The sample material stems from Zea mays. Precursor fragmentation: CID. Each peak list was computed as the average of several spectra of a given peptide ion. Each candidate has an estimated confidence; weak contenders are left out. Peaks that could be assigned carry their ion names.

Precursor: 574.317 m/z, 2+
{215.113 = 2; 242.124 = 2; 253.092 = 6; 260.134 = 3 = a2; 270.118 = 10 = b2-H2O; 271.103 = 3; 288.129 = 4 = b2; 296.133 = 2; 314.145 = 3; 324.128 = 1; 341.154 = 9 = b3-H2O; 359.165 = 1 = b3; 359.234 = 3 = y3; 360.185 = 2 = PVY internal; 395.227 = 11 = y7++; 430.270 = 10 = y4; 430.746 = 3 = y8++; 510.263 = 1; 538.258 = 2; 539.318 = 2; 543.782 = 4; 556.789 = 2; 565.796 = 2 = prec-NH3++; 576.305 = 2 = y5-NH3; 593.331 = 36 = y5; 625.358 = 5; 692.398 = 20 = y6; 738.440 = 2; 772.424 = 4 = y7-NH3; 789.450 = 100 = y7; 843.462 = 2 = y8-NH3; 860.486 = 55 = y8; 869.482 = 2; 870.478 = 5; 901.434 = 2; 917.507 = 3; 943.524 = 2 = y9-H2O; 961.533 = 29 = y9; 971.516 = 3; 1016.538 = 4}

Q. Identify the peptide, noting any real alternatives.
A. {"WTAPVYAALR": "almost certain, 99%"}